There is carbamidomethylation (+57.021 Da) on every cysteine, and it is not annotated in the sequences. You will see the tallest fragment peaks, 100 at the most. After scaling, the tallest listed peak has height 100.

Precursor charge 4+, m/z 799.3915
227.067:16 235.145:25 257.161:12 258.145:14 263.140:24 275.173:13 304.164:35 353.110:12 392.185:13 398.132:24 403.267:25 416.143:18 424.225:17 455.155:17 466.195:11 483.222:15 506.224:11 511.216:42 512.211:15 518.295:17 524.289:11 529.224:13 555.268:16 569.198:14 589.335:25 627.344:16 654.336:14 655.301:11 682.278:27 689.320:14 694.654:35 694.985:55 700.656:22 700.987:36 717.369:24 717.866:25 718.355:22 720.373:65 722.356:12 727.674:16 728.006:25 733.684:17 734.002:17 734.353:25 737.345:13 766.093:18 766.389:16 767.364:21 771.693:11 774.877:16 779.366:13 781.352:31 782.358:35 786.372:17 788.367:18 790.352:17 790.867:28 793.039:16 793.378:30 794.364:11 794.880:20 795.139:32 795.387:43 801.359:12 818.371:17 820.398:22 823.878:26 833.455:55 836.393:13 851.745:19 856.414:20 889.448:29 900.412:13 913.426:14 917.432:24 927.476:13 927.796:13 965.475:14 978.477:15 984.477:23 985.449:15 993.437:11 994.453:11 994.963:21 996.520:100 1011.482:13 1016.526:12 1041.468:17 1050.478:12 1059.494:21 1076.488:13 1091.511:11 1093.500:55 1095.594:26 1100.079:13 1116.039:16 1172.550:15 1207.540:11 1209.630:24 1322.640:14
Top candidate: EDGNILGHKLEYNYN[Deamidated]SHNVYIMADKQK
How sure: very likely, 95%
Not ruled out: none in contention
Mods: deamidation on N15
Elemental formula: C140H212N38O46S
Precursor error: +7.2 ppm
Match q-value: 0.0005
Source protein: Green fluorescent protein (GFP, P42212)
Order taken from the database: E1-N4, G7-H8, S16-H17, Q26-K27
Peaks accounted for:
b2-18 227.067
int. VY-28 235.145
y2-18 257.161
y2-17 258.145
int. VY 263.140
y2 275.173
b4-18 398.132
y3 403.267
b4 416.143
b5-18 511.216
y4 518.295
b5 529.224
y5 589.335
b18^3 700.656
b18^3 iso1 700.987
y12^2 717.369
y12^2 iso1 717.866
y6 720.373
b19^3 733.684
y13^2 774.877
p-18^4 794.880
p-17^4 795.139
p-17^4 iso1 795.387
b8-18 818.371
y7 833.455
b8 836.393
y21^3 851.745
y14^2 856.414
y22^3 889.448
y15^2 913.426
b17^2 993.437
y16^2 994.963
y8 996.520
b18-18^2 1041.468
b18^2 1050.478
y17^2 1059.494
b19-17^2 1091.511
y9 1095.594
y18^2 1116.039
b20-18^2 1172.550
y10 1209.630

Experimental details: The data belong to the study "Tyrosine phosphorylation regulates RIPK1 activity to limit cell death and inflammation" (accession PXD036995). Species of origin: Homo sapiens. Experimental condition: strain: HEK293T; material: cells; genotype: overexpression of Flag-tagged human RIPK1; treatment: anti-Flag pull-down of Flag-RIPK1; extract: anti-Flag immunoprecipitate, in-gel tryptic digest. The sample was digested using trypsin. Peptides were fragmented with HCD and the spectra were recorded on Orbitrap Fusion.